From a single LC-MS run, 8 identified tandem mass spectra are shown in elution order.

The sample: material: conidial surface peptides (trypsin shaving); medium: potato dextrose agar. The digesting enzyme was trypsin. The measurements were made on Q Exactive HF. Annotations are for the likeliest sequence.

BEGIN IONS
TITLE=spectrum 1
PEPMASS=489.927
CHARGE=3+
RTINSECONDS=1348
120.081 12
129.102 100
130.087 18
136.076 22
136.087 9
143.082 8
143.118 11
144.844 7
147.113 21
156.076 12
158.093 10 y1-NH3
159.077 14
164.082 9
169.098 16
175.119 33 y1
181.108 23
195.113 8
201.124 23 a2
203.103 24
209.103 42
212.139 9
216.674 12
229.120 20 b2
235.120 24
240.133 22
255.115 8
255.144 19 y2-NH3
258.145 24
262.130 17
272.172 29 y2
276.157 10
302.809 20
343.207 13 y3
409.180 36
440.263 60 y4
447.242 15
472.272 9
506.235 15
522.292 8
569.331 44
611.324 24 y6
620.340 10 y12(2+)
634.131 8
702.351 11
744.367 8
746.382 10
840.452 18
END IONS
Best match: LDAARDSKGNPAPR, probability 0.90
Chemical formula: C60H102N22O21; Intensity explained: 26%; Bonds covered: 6 of 13; Observed mass: 1466.759 Da; Order not fixed by the main ion series: L1-D2, A3-K8, G9-N10

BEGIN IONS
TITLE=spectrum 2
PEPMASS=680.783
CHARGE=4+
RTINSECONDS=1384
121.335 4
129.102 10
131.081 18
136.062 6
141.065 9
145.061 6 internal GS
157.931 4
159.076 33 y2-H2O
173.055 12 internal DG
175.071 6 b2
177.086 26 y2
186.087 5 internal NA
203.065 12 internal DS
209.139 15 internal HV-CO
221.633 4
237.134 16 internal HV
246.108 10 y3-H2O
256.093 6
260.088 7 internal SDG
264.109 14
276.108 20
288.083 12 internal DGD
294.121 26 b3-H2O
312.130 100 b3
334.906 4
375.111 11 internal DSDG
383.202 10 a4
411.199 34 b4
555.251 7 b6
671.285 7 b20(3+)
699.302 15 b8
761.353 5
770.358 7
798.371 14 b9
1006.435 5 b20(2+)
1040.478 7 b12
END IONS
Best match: SSHVGSSGVNAGHRDEM[+15.9949]TADSDGDASAS, probability 0.90
Chemical formula: C103H162N36O49S; Intensity explained: 78%; Bonds covered: 9 of 27; Observed mass: 2719.103 Da; Order not fixed by the main ion series: G5-S6, S7-G8, N10-G12, H13-D20, S21-S26, A27-S28

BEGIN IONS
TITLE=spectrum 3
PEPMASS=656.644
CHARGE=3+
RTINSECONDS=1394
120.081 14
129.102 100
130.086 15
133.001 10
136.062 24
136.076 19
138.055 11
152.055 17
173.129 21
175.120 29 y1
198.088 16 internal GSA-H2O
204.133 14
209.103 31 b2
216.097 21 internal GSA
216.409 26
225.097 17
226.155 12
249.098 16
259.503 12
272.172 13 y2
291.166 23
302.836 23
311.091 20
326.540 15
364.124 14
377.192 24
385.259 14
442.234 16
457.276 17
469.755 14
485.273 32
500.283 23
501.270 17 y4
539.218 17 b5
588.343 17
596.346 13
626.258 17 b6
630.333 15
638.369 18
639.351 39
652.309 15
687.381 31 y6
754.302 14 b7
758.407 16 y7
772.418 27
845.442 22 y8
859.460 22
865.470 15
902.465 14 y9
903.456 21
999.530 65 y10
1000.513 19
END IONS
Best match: AHDSQSQQSPGSASVQTPR, probability 0.99
Chemical formula: C78H126N28O32; Intensity explained: 29%; Bonds covered: 12 of 18; Protein: Chromatin structure-remodeling complex subunit rsc7 (ALT_8192, A0AAN4PRL5); Residues: 105-123; Observed mass: 1966.910 Da; Order not fixed by the main ion series: A1-H2, D3-Q5, Q8-S9, S14-V15, Q16-T17

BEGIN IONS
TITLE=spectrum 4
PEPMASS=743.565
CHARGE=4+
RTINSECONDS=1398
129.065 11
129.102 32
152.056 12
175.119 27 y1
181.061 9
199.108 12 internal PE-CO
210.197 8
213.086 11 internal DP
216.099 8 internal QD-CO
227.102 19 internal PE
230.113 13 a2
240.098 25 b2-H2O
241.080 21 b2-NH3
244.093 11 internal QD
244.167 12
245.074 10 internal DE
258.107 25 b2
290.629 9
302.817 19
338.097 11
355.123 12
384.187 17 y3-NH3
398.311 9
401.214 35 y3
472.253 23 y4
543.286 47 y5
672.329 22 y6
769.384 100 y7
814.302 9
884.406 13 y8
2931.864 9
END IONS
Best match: QEQEREQGSEQEEQDEQDPEAAPER, probability 0.90
Chemical formula: C116H179N37O55; Intensity explained: 73%; Bonds covered: 8 of 24; Observed mass: 2970.231 Da; Order not fixed by the main ion series: Q1-E2, Q3-Q17, P23-E24

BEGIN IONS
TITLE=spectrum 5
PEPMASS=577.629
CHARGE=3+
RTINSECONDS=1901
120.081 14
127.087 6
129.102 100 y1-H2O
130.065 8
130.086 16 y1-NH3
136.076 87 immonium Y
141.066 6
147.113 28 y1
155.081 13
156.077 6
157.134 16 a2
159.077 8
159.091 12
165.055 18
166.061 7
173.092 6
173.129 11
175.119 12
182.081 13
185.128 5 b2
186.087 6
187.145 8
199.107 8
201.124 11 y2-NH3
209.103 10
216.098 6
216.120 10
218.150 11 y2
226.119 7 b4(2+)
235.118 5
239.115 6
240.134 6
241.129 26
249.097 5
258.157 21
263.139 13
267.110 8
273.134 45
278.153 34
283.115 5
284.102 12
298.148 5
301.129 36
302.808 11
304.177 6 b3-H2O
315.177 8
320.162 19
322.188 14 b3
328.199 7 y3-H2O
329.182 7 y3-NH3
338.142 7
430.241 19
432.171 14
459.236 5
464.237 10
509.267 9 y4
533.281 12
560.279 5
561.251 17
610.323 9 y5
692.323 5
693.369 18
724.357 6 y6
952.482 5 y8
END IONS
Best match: IAHEAEKDLNTYQAK, probability 0.99
Chemical formula: C75H119N21O26; Intensity explained: 38%; Bonds covered: 9 of 14; Observed mass: 1729.865 Da; Order not fixed by the main ion series: I1-A2, A5-K7, D8-L9, Y12-Q13

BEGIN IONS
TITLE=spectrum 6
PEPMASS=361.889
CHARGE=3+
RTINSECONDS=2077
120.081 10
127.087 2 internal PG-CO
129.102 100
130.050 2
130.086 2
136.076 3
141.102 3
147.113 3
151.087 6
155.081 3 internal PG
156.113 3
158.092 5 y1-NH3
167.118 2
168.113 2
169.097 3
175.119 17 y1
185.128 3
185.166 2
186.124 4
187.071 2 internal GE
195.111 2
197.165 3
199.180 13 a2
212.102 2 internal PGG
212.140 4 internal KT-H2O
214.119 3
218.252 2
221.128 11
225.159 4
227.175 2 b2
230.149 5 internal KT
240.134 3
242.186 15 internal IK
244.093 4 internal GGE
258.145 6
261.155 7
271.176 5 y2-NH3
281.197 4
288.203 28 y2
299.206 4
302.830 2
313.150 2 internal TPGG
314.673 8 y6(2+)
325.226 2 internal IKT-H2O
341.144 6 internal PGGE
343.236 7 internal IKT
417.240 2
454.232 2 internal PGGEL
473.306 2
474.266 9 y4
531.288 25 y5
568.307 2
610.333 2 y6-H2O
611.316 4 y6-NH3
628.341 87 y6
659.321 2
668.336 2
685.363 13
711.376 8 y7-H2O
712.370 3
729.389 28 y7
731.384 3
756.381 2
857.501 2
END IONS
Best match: IIKTPGGELR, probability 0.99
Chemical formula: C48H86N14O14; Intensity explained: 56%; Bonds covered: 7 of 9; Observed mass: 1082.645 Da; Order not fixed by the main ion series: G7-E8

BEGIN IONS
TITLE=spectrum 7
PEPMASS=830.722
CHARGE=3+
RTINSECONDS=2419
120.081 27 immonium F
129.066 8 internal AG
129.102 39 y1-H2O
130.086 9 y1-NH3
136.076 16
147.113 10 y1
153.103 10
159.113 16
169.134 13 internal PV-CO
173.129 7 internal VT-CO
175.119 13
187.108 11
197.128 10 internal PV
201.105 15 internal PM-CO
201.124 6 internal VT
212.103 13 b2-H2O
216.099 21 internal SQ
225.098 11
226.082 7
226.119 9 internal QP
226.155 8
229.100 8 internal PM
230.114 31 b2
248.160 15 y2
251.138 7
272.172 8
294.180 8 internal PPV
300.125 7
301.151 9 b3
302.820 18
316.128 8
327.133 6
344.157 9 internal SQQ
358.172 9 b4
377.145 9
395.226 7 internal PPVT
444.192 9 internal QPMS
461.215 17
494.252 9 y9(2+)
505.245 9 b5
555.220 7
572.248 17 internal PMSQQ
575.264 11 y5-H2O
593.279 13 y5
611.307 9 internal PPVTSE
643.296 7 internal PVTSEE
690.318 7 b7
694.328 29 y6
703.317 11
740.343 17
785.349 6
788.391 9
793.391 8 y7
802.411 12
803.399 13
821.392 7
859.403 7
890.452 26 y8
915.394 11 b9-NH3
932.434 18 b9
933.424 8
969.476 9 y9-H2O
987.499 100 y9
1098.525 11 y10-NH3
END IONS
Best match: TQAGFGQNQPMSQQPPVTSEETK, probability 0.99
Chemical formula: C104H164N30O39S; Intensity explained: 68%; Bonds covered: 13 of 22; Observed mass: 2489.144 Da; Order not fixed by the main ion series: T1-Q2, G6-Q7, N8-Q9, P10-Q14, S19-E21

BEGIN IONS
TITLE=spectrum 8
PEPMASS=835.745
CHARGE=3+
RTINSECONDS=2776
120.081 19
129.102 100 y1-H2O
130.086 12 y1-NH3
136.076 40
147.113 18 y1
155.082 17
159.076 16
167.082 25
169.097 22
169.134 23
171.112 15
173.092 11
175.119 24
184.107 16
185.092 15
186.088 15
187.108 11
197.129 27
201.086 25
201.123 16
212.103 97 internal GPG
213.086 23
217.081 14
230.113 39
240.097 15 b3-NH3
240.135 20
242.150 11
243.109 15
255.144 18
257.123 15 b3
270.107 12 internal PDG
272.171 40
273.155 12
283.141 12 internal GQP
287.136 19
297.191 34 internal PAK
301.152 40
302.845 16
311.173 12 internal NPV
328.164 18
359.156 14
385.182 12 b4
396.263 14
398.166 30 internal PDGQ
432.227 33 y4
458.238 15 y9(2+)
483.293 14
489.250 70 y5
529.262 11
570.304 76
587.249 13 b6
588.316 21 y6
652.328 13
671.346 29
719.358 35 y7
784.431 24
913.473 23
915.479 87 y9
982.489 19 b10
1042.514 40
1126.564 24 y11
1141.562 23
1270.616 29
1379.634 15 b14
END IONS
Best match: AANQDSPAKVPDGQPNPVMVGPGMK, probability 0.90
Chemical formula: C106H173N31O35S2; Intensity explained: 43%; Bonds covered: 11 of 24; Observed mass: 2504.213 Da; Order not fixed by the main ion series: A1-N3, D5-S6, P7-V10, P11-Q14, P15-N16, P17-V18, P22-M24